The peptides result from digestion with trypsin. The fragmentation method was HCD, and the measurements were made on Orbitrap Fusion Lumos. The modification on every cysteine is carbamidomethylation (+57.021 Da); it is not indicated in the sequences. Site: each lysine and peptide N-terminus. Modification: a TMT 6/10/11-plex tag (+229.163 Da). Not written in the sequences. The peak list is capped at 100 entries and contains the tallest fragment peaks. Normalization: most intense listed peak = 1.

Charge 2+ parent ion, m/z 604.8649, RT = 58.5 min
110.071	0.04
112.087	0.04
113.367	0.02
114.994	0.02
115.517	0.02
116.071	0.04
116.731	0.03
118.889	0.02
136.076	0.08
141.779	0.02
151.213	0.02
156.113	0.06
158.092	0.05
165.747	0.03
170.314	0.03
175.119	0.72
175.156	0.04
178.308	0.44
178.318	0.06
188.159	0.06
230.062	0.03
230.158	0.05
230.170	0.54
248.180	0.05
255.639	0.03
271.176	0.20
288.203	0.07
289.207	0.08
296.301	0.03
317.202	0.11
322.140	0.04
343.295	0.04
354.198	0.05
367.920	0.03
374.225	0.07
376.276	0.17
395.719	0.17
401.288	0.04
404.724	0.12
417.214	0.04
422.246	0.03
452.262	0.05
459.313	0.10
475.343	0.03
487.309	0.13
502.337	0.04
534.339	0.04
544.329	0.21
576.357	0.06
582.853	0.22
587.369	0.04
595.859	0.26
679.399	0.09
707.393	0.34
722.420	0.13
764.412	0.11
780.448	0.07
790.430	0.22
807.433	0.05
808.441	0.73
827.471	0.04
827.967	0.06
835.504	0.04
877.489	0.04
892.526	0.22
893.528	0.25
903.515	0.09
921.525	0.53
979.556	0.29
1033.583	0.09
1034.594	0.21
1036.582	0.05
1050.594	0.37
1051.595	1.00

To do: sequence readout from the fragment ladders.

Precursor neutral mass is 1207.715 Da (m/z 604.8649, charge state 2+).

y-ion ladder, read starting at the C-terminus, from H2O plus a proton (19.018):
y1 175.119: +156.101 = R
y2 288.203: +113.084 = L/I
y3 401.288: +113.085 = L/I
y4 502.337: +101.049 = T
y6 722.420: +220.083 = a mass that would fit G + Y
y7 835.504: +113.084 = L/I
y8 892.526: +57.022 = G
Step from the final y ion to the whole peptide (MH+): 316.20 = S with the terminal +229.16

b series, N-terminal end first, starting from the mass of a proton (1.007):
b1 317.202: +316.195 = S with the terminal +229.16
b2 374.225: +57.023 = G
b3 487.309: +113.084 = L/I
b4 544.329: +57.020 = G
b5 707.393: +163.064 = Y
b6 808.441: +101.048 = T
b7 921.525: +113.084 = L/I
Last b ion to whole peptide (MH+, less water): 269.19 = a mass that would fit L/I + R

matched_peptide = SGLGYTIIR; calculated_mass = 1207.713 Da. Note that the steps do not separate L from I.

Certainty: 99%
Annotation: 175.119 is y1 | 288.203 is y2 | 401.288 is y3 | 502.337 is y4 | 722.420 is y6 | 835.504 is y7 | 892.526 is y8 | 317.202 is b1 | 374.225 is b2 | 487.309 is b3 | 544.329 is b4 | 707.393 is b5 | 808.441 is b6 | 921.525 is b7 | 158.092 is y1-17 | 271.176 is y2-17 | 790.430 is b6-18 | 903.515 is b7-18 | 289.207 is a1 | 459.313 is a3 | 679.399 is a5 | 780.448 is a6 | 893.528 is a7 | 595.859 is prec-18(2+) | 322.140 is internal-GYT | 112.087 is R-17 immonium | 136.076 is Y immonium | 230.170 is tag ion